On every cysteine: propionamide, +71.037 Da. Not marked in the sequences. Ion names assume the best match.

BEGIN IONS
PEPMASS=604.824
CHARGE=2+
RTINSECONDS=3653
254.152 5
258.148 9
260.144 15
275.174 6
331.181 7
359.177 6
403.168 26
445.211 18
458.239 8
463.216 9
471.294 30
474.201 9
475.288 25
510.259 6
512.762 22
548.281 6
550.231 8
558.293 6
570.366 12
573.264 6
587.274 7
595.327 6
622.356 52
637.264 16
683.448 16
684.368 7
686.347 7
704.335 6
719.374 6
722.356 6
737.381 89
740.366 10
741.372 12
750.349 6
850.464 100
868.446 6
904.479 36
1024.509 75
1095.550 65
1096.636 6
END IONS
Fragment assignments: [(850.464, "y7"), (737.381, "y6"), (1024.509, "y8"), (1095.550, "y9"), (622.356, "y5"), (403.168, "internal CLD"), (475.288, "y4"), (512.762, "y8 2+"), (474.201, "internal ACLD"), (258.148, "y2-NH3"), (463.216, "internal LDFS"), (550.231, "internal CLDF"), (331.181, "a3"), (587.274, "b5"), (548.281, "y9 2+"), (719.374, "y6-H2O"), (359.177, "b3"), (275.174, "y2")]
Matches:
1) IACLDFSLQK	secure, 99%
PTMs: only the fixed ones
Molecular formula: C54H89N13O16S
Bonds covered: 7 of 9
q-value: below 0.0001
From protein: T-complex protein 1 subunit alpha (TCP1, P17987)
Position in protein: 234-243
Taxon: Homo sapiens
Measured neutral mass: 1207.633 Da
Order taken from the database: S7-L8, Q9-K10

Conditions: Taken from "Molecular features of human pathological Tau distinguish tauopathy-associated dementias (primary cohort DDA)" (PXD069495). Biological source: Homo sapiens. Recorded for this sample: material: cerebral cortex; clinical group: chronic traumatic encephalopathy; extract: sarkosyl-insoluble fraction. Proteins were digested with trypsin. Run on timsTOF Pro.